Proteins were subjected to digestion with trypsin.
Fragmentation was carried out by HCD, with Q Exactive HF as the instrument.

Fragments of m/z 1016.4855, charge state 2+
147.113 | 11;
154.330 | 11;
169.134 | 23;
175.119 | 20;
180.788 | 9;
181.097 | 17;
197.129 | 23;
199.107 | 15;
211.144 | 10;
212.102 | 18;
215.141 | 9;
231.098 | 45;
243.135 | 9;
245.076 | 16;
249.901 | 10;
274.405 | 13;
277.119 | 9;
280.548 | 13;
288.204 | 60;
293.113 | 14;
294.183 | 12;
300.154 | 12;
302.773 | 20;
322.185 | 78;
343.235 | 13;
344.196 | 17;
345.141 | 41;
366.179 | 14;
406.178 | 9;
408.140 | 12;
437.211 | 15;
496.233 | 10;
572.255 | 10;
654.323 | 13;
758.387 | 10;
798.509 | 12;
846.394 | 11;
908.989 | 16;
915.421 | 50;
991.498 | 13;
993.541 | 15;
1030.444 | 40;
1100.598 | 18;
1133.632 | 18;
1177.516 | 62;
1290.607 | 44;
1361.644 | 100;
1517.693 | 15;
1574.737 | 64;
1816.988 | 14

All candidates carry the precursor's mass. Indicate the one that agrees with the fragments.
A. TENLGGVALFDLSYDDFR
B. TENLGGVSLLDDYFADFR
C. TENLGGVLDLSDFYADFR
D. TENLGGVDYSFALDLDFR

(A)
Matches (b and y ions) = 11 for A, 7 for B, 7 for C and 7 for D.

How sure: high, 99%
Ions assigned:
ion	m/z
y1	175.119
y2	322.185
y3	437.211
y7	915.421
y8	1030.444
y9	1177.516
y10	1290.607
y11	1361.644
y14	1574.737
b2	231.098
b3	345.141